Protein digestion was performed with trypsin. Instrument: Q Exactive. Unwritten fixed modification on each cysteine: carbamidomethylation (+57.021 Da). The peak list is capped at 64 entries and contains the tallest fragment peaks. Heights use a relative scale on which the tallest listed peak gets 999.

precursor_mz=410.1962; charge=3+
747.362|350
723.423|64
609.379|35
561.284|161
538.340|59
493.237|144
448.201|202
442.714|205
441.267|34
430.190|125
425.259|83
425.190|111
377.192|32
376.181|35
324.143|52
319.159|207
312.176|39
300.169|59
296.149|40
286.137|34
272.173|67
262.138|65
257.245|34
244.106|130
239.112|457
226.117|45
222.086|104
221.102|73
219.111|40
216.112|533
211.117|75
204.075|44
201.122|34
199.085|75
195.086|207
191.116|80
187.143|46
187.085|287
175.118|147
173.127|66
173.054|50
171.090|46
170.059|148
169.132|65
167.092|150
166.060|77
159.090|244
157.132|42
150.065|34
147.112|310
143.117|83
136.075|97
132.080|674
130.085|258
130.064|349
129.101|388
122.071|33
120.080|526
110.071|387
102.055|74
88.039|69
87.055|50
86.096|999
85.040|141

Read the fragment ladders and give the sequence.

Converting the precursor at m/z 410.1962 (3+) to neutral mass gives 1227.567 Da.

y series, C-terminal residue first, counted from water plus a proton (19.018):
y1 147.112: +128.094 = K
y2 262.138: +115.026 = D
y3 319.159: +57.021 = G
y4 448.201: +129.042 = E
y5 561.284: +113.083 = L/I
y6 747.362: +186.078 = W
MH+ - last y ion: 481.21 = a gap that this step does not resolve

Result: (481.21 Da)WLEGDK, incomplete where a mass is shown. I and L are not distinguished.

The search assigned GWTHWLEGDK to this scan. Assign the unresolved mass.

GWTH accounts for the 481.21 gap (calc. 481.207).
Calculated mass 1227.567 Da; observed 1227.567 Da.

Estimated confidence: 0.99
Peak assignments: 86.096 (imm. L/I), 88.039 (imm. D), 102.055 (imm. E), 110.071 (imm. H), 129.101 (y1-H2O), 130.085 (y1-NH3), 147.112 (y1), 159.090 (imm. W), 173.054 (int(GD)), 211.117 (int(TH-CO)), 216.112 (a2), 221.102 (int(TH-H2O)), 239.112 (int(TH)), 244.106 (b2), 262.138 (y2), 272.173 (int(WL-CO)), 296.149 (int(HW-CO)), 300.169 (int(WL)), 319.159 (y3), 324.143 (int(HW)), 425.190 (int(WTH)), 430.190 (y4-H2O), 442.714 (y7++), 448.201 (y4), 493.237 (y8++), 561.284 (y5), 747.362 (y6)